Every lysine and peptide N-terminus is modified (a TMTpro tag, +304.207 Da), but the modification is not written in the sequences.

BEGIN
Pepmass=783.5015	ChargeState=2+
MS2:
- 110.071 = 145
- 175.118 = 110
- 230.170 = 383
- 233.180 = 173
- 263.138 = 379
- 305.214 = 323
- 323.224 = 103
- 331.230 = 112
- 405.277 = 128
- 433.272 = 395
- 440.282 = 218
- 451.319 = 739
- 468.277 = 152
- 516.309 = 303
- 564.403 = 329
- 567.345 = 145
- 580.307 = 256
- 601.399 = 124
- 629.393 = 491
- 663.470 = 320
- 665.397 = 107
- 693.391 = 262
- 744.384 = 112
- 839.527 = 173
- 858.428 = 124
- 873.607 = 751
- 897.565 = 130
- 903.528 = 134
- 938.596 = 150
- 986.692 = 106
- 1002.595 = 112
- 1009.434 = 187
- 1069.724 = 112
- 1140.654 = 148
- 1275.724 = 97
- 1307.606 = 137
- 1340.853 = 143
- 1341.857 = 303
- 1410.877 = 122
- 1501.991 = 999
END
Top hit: QM(+15.99)LPIVLK (0.99)
Modified residues: oxidation on M2
Calculated mass: 1564.9872 Da
Share of listed intensity explained: 53%
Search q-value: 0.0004
Protein: Serine/threonine-protein phosphatase 2A 65 kDa regulatory subunit A beta isoform (Ppp2r1b, Q7TNP2)
Position in protein: 532-539
Species: Mus musculus
Precursor neutral mass: 1564.988 Da
Order not shown by the fragments: P4-I5
Fragment matches:
873.607,y5
451.319,y1
629.393,b3-CH4SO
433.272,b1
564.403,y2
305.214,intact tag
663.470,y3
516.309,b2-CH4SO
693.391,b3
580.307,b2
839.527,b5-CH4SO
938.596,b6-CH4SO
903.528,b5
405.277,a1
1069.724,y7-CH4SO
1002.595,b6
665.397,a3
986.692,y6

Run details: Species: Mus musculus. The sample: strain: C57BL/6J; genotype: wild type; mixed in run: ages 6, 15, 24 and 30 months. Digested with trypsin. The data come from Orbitrap Fusion Lumos.